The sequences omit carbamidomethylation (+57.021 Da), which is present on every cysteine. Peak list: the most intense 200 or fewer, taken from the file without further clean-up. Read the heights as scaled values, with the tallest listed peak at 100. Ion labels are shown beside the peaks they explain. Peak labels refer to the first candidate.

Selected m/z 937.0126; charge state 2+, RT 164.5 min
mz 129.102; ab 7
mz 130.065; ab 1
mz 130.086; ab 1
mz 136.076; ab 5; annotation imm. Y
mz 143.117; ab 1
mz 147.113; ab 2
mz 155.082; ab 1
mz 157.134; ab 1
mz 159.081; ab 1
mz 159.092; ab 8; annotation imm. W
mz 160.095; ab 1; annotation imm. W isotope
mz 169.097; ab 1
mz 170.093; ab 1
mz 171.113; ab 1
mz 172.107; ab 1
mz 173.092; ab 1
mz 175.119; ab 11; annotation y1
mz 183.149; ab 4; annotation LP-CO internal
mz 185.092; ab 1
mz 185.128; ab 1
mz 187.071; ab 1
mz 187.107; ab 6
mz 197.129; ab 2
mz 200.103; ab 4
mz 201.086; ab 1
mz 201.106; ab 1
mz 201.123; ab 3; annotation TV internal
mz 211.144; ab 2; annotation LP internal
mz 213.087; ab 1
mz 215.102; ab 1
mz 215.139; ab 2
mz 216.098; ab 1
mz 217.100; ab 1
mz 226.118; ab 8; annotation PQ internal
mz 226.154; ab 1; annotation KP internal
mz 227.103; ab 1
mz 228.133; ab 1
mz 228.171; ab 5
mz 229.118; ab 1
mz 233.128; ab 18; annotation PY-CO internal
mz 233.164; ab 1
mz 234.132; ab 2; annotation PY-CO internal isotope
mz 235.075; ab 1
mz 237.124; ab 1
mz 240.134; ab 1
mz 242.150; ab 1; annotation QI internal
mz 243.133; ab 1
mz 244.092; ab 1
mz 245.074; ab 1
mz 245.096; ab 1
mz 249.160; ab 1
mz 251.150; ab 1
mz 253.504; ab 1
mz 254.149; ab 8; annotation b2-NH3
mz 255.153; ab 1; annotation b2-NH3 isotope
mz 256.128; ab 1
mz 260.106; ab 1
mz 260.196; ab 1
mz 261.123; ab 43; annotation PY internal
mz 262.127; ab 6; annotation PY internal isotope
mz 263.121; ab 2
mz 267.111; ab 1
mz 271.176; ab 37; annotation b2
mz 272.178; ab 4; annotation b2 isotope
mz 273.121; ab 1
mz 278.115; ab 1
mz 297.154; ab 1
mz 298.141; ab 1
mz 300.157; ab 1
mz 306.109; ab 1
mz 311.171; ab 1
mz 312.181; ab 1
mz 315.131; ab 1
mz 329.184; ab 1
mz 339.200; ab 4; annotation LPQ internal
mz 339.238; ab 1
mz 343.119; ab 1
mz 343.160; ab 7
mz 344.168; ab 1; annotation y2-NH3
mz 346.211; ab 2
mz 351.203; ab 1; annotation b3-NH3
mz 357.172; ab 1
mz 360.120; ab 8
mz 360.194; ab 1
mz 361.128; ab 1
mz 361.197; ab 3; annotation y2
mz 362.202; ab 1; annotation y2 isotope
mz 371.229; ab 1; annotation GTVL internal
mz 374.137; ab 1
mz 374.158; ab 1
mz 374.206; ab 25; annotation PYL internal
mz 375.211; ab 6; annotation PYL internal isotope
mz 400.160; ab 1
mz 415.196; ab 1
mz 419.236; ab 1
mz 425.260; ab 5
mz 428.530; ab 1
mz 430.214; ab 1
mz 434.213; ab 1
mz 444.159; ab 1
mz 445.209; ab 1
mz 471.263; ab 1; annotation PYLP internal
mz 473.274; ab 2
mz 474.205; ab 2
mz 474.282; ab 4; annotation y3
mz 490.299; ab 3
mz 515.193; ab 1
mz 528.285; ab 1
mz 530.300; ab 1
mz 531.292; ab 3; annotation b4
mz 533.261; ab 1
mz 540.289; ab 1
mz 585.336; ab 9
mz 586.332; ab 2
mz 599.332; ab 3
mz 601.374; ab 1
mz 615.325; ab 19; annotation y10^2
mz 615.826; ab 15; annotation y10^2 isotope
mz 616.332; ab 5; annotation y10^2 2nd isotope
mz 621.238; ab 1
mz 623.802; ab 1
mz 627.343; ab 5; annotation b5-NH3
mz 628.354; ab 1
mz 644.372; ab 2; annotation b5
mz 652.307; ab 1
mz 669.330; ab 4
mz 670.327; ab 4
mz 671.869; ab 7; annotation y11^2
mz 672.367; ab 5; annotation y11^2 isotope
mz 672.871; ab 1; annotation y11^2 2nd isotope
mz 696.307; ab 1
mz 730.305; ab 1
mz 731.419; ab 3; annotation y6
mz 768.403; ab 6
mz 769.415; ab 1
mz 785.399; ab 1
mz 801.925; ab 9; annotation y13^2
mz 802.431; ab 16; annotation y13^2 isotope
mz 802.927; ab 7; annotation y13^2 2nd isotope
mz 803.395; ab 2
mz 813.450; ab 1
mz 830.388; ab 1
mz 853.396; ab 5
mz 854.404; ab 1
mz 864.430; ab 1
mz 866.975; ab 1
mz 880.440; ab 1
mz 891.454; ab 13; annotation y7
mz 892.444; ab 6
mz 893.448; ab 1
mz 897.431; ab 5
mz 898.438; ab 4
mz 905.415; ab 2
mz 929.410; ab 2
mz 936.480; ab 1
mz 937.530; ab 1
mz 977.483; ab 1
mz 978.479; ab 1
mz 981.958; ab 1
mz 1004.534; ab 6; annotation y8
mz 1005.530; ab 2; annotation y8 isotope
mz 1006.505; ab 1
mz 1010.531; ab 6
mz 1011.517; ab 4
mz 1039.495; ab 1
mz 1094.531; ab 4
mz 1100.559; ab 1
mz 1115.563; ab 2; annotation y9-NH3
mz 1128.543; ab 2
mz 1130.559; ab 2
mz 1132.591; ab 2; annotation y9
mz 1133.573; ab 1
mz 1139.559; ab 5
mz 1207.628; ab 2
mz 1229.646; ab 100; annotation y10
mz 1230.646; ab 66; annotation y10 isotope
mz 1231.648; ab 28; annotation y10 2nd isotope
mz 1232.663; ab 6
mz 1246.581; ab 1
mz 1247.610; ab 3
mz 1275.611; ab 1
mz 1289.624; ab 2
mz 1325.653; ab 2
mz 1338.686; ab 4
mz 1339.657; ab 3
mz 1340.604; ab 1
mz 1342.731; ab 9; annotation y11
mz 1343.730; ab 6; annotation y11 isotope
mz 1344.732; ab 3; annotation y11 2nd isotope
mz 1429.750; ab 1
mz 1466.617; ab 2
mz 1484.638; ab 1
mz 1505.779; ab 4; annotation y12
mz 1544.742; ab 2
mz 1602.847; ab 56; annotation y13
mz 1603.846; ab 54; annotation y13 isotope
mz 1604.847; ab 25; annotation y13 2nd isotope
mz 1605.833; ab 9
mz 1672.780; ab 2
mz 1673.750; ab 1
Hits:
  (carb)-VKPYLPQICGTVLWR, probability 99%
Mods: carbamylation on the N-terminus | Formula: C87H137N23O21S | Explained intensity: 72% | Source protein: Splicing factor 3B subunit 1 (SF3B1, O75533) | Residues: 925-939 | Organism: Homo sapiens | Neutral mass: 1872.011 Da | Residues whose order the peaks leave open: V1-K2, G10-V12

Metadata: The sample derives from Homo sapiens. Recorded for this sample: strain: LoVo. For digestion, trypsin was used. The fragmentation method was HCD.